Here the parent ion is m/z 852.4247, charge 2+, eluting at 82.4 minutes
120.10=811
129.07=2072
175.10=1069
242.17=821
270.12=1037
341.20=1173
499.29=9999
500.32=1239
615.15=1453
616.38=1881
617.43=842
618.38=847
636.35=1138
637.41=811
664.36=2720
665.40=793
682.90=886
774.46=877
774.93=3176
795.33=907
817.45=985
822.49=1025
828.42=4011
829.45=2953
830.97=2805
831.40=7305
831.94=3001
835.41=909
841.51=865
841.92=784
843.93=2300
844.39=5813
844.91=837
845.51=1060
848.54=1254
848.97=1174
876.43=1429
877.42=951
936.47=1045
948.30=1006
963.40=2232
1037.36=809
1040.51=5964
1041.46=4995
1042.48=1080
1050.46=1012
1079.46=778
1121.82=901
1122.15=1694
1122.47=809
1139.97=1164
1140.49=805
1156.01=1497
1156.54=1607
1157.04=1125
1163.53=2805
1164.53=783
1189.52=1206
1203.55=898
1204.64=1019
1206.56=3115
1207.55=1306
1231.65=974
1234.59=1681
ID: [Carbamyl]-LLAEGHPDPDAELQR
P(correct): 80%
Peak assignments: 499.29 = a5, 1040.51 = y9, 844.39 = precursor-NH3²⁺, 1041.46 = y9 M+1, 828.42 = y7, 664.36 = b6, 129.07 = a1, 616.38 = y5, 1234.59 = y11, 876.43 = b8, 341.20 = b3, 636.35 = a6, 175.10 = y1, 270.12 = b2, 877.42 = b8 M+1, 774.46 = y14²⁺, 617.43 = y5 M+1, 242.17 = a2, 665.40 = b6 M+1

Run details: Organism of origin: Homo sapiens. Digest: trypsin. Setup: Orbitrap Fusion Lumos, HCD. MS2 resolution: low (0.5 m/z tolerance).